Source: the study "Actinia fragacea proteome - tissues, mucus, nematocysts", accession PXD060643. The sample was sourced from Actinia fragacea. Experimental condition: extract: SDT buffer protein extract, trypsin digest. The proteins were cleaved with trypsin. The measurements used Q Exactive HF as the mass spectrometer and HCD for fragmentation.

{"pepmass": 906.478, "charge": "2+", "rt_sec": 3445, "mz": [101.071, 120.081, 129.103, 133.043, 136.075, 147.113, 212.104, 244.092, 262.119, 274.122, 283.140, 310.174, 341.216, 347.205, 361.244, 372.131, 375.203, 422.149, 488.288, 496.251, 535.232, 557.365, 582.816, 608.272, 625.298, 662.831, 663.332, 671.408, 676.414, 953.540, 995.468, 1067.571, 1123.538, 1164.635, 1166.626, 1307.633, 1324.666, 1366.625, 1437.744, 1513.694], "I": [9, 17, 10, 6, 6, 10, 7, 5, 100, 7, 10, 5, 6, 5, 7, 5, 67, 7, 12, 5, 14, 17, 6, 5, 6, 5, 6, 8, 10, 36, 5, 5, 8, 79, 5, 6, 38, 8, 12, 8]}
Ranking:
1) FNIIC[Carbamidomethyl]PNPANNPVTIK (confident, 99%)
Modified residues: carbamidomethylation on C5; Share of listed intensity explained: 83%; Backbone bonds with an ion: 10 of 15; Measured neutral mass: 1810.941 Da; Order not shown by the fragments: F1-N2, P8-N10, P12-V13, T14-I15
Peak identities:
120.081,imm(F)
129.103,y1-H2O+
133.043,imm(C(cam))
147.113,y1+
212.104,internal-PN
262.119,b2+
274.122,internal-IC[Carbamidomethyl]
283.140,internal-NPA
341.216,internal-NII
347.205,a3+
361.244,y3+
372.131,internal-C[Carbamidomethyl]PN
375.203,b3+
488.288,b4+
557.365,y5+
582.816,y11++
662.831,y12++
663.332,y12++ 13C
671.408,y6+
953.540,y9+
1067.571,y10+
1123.538,b10-H2O+
1164.635,y11+
1307.633,y12-NH3+
1324.666,y12+
1437.744,y13+